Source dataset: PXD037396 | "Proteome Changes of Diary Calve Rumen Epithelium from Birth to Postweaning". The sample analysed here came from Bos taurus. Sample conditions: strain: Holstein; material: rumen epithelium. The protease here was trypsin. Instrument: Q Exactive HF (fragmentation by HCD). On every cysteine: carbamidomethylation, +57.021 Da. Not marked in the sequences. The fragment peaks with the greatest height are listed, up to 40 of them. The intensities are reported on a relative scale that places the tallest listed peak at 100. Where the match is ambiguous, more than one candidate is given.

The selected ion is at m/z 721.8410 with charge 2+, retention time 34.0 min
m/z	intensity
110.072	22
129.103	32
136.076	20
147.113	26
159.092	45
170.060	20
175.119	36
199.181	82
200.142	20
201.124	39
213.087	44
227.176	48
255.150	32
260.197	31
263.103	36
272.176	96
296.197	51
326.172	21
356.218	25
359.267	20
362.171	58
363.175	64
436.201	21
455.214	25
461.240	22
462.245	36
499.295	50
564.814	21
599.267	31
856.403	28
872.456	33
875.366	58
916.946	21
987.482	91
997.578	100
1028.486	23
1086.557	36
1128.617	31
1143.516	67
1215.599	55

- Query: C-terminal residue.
  The residue is lysine (K).

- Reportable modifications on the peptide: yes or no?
  No.

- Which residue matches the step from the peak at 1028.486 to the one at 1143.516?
  The residue matching the gap of 115.030 is aspartate (D), residue mass 115.027.

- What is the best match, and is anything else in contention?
  1. WIDATSGIYSSDK	99%

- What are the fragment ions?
  y1-H2O+ 129.103; imm. Y 136.076; y1+ 147.113; imm. W 159.092; a2+ 272.176; y4+ 436.201; y5+ 599.267; y8+ 856.403; y10+ 1028.486; y11+ 1143.516

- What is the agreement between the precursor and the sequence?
  The calculated value is m/z 721.8435, and the resulting error is -3.5 ppm.

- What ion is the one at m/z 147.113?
  That's y1+ at m/z 147.113, in other words the last residue (K), charge 1+.